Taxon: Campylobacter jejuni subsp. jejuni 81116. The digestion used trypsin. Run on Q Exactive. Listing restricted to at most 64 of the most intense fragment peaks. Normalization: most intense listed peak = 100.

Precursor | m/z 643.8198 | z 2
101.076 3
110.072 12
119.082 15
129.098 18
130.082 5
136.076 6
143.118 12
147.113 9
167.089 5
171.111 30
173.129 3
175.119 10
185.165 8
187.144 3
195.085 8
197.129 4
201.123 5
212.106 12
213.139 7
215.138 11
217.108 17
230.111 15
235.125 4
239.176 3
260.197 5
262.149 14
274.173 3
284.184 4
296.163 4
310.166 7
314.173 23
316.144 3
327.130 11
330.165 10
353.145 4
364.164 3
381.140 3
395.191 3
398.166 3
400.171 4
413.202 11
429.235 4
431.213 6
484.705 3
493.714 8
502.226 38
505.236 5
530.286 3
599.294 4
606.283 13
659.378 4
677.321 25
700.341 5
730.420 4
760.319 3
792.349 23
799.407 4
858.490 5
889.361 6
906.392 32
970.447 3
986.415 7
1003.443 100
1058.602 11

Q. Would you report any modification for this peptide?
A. None to report.

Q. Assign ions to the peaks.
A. 175.119 -> y1 +R; 262.149 -> y2 +S; 505.236 -> y4 +NE; 606.283 -> y5 +T; 677.321 -> y6 +A; 792.349 -> y7 +D; 906.392 -> y8 +N; 1003.443 -> y9 +P; 502.226 -> y9++; 171.111 -> b2 +VA; 889.361 -> y8-NH3; 986.415 -> y9-NH3; 493.714 -> y9-NH3++; 143.118 -> a2; 327.130 -> int(PND); 398.166 -> int(PNDA)

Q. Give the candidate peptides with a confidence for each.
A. VAIPNDATNESR
Probability correct: 99%

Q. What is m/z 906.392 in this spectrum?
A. Peak at m/z 906.392, assigned y8: the last 8 residues (NDATNESR), charge 1+.

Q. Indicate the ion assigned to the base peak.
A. m/z 1003.443: y9, the last 9 residues (PNDATNESR), charge 1+.